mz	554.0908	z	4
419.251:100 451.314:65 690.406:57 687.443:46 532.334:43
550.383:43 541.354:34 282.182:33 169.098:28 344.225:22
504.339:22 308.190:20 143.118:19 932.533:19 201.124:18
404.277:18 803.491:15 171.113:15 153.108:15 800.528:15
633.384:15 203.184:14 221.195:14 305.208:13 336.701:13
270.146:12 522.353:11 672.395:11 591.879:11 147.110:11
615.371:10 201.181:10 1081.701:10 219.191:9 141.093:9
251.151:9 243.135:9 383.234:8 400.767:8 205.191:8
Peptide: (+304.21)-NLTGLEVTPALLHVK(+304.21) - very high
Formula: C87[13C]14H173N25[15N]2O27
Precursor mass error: -2.9 ppm
Share of listed intensity explained: 82%
Residues whose order the peaks leave open: P9-A10
Assigned peaks: int(GL-CO) 143.118, int(PA) 169.098, int(GL) 171.113, int(VT) 201.124, int(LE) 243.135, int(LH) 251.151, int(TPA) 270.146, int(PAL) 282.182, y_5+++ 305.208, y_3++ 344.225, y_4++ 400.767, b_1 419.251, y_1 451.314, a_2 504.339, b_2 532.334, y_7++ 541.354, y_2 550.383, y_8++ 591.879, b_3-H2O 615.371, b_3 633.384, b_4-H2O 672.395, y_3 687.443, b_4 690.406, y_4 800.528, b_5 803.491, b_6 932.533, y_7 1081.701

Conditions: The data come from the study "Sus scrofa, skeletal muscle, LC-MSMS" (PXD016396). The sample analysed here came from Sus scrofa domesticus. Sample conditions: run type: fraction series; strain: Duroc x Landrace x Large White crossbred; material: longissimus dorsi skeletal muscle; multiplexed diets: control (1.31% lysine), lysine deficiency (0.83% lysine), lysine rescue, pooled reference; fraction: 8. The digesting enzyme was trypsin. Data were collected with HCD fragmentation on Orbitrap Fusion.